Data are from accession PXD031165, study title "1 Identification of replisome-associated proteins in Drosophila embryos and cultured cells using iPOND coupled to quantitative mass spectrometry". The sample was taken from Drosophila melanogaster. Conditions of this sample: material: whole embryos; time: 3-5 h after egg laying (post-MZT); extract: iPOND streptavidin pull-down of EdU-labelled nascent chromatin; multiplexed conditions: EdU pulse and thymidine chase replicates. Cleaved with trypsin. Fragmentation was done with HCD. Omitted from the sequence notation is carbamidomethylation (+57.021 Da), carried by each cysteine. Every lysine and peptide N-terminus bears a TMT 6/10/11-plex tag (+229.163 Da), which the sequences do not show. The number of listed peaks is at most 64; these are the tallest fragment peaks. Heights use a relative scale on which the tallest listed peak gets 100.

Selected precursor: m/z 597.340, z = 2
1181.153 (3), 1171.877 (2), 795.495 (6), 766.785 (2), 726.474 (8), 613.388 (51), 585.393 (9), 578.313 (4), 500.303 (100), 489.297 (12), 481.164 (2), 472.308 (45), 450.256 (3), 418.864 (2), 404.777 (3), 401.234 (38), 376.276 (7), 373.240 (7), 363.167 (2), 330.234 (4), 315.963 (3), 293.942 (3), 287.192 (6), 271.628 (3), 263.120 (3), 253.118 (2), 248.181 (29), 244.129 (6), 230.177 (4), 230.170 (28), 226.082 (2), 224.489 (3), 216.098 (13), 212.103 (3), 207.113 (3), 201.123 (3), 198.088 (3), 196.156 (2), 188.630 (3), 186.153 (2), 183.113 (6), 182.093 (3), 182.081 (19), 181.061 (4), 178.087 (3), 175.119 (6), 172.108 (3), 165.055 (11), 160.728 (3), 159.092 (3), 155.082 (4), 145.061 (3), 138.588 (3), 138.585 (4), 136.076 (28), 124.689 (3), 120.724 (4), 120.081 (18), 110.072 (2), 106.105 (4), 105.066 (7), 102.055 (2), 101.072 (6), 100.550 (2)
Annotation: 182.081 (y1 +Y) | 253.118 (y2 +A) | 287.192 (b1 +G) | 401.234 (b2 +N) | 500.303 (b3 +V) | 613.388 (b4 +I) | 726.474 (b5 +L) | 363.167 (y3-H2O) | 795.495 (b6-H2O) | 373.240 (a2) | 472.308 (a3) | 585.393 (a4) | 183.113 (LS-H2O internal) | 198.088 (SQ-H2O internal) | 201.123 (LS internal) | 216.098 (SQ internal) | 101.072 (immonium Q) | 136.076 (immonium Y) | 230.170 (cleaved tag)
Shortlist:
1. GNVILSQAY (99%)
Molecular formula: C51[13C]4H89N12[15N]O16
Calculated monoisotopic mass: 1192.6655 Da
Matched intensity: 65%
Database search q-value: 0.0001
From protein: Histone H2A.v (His2Av, P08985)
Position in protein: 133-141
Protein's organism: Drosophila melanogaster
Precursor neutral mass: 1192.665 Da
Stretches of unproven order: S6-Q7